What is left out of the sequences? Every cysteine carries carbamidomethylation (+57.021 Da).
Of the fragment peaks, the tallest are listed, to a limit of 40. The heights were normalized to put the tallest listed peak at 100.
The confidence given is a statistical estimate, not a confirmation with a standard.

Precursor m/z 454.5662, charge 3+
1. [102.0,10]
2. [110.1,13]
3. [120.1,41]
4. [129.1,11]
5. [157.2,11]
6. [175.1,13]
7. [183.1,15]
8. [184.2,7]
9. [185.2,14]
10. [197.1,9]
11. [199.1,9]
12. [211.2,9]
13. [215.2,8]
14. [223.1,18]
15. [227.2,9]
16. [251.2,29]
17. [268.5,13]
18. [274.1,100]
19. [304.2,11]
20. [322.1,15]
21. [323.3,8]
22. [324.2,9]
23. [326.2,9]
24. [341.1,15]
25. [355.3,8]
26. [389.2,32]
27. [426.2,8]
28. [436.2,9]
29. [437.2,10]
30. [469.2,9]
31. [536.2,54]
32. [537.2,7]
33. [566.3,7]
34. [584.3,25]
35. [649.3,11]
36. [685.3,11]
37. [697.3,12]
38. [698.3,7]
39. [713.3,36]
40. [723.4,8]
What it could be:
  HLAFDELFDVR	very high, 99%
Modified residues: none; Calculated monoisotopic mass: 1360.6776 Da; Intensity explained: 62%; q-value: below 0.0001
Interpreted peaks:
y2+	274.1
y4+	536.2
imm(F)	120.1
b6+	713.3
y3+	389.2
b2+	251.2
b5+	584.3
a2+	223.1
b3+	322.1
y1+	175.1
y5+	649.3
b3-H2O+	304.2
b4+	469.2
y4+ iso1	537.2
b5-H2O+	566.3

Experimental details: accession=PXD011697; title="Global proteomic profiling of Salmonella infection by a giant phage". The material is from Salmonella phage SPN3US. Conditions of this sample: material: cells; medium: M9CA medium with glucose. Enzyme used for proteolysis: trypsin. Which instrument? Orbitrap Fusion Lumos. Low-resolution MS/MS; allow 0.5 m/z on fragment masses.